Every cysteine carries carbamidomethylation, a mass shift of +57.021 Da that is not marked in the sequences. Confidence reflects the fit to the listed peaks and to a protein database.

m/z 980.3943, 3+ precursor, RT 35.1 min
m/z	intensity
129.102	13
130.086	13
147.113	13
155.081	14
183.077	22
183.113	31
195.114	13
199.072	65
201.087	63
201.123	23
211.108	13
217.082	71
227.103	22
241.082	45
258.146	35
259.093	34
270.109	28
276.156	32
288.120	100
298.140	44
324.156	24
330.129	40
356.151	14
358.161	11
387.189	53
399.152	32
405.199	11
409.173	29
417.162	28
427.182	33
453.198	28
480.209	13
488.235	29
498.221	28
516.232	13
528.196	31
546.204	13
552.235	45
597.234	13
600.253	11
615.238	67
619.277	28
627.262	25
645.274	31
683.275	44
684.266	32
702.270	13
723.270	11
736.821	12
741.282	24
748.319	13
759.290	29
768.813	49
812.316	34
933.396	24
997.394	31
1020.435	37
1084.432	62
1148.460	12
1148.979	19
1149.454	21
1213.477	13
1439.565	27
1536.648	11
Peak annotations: y_1 +K (147.11), y_2 +E (276.16), y_3 +E (405.20), y_4 +M[Oxidation] (552.24), y_5 +M (683.28), y_6 +E (812.32), y_8 +GQ (997.39), y_9 +S (1084.43), y_10 +E (1213.48), y_12 +PE (1439.57), y_13 2+ +P (768.81), b_5 (516.23), b_6 +E (645.27), y_1-H2O (129.10), y_1-NH3 (130.09), y_2-H2O (258.15), y_3-H2O (387.19), y_5-CH4SO (619.28), y_6-CH4SO (748.32), y_8-CH4SO (933.40), y_9-CH4SO (1020.44), b_2-H2O (211.11), b_3-H2O (298.14), b_4-H2O (427.18), b_5-H2O (498.22), b_6-H2O (627.26), a_2 (201.12), a_5 (488.24), int SEA-H2O (270.11), int SEA (288.12), int PPE (324.16), int EAE (330.13), int SEAE (417.16), int PPEE (453.20)
Matches:
1. EVSEAEPGGGSSGDSGPPEESGQEMM[Oxidation]EEK - 0.90
Mods: oxidation on M26 | Theoretical neutral mass: 2938.1604 Da | Precursor mass error: +0.2 ppm | Share of listed intensity explained: 57% | Organism: Homo sapiens | Order taken from the database: E1-A5, P7-G16, P18-E19, G22-Q23

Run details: The sample originates from Homo sapiens. The digest was prepared with trypsin. Method used for fragmentation: HCD.